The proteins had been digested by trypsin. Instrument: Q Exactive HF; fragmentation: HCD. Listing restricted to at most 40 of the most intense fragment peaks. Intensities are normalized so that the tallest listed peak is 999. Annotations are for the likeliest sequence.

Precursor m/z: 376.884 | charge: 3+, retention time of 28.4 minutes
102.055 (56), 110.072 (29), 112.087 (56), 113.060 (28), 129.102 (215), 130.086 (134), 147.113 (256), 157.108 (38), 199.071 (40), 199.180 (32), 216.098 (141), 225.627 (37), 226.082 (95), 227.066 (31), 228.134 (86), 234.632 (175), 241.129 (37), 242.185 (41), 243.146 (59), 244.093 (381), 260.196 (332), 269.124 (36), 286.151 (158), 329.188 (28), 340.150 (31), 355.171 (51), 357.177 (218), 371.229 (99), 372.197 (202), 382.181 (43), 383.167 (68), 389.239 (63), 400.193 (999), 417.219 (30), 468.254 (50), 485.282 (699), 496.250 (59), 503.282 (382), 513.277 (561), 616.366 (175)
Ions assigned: 102.055 imm. E, 112.087 imm. R-NH3, 129.102 y1-H2O+, 130.086 y1-NH3+, 147.113 y1+, 216.098 int(EN-CO), 226.082 int(EN-H2O), 228.134 int(NI), 242.185 y2-H2O+, 244.093 int(EN), 260.196 y2+, 269.124 b2-NH3+, 286.151 b2+, 357.177 int(ENI), 371.229 y3-H2O+, 372.197 a3+, 382.181 b3-H2O+, 383.167 b3-NH3+, 389.239 y3+, 400.193 b3+, 485.282 a4+, 496.250 b4-NH3+, 503.282 y4+, 513.277 b4+, 616.366 y5+
Proposed sequence: RENILNELK (confidence 99%)
Chemical formula: C48H85N15O16 | Theoretical neutral mass: 1127.6299 Da | Bond coverage: 7 of 8 | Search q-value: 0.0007 | Precursor neutral mass: 1127.630 Da | Order taken from the database: R1-E2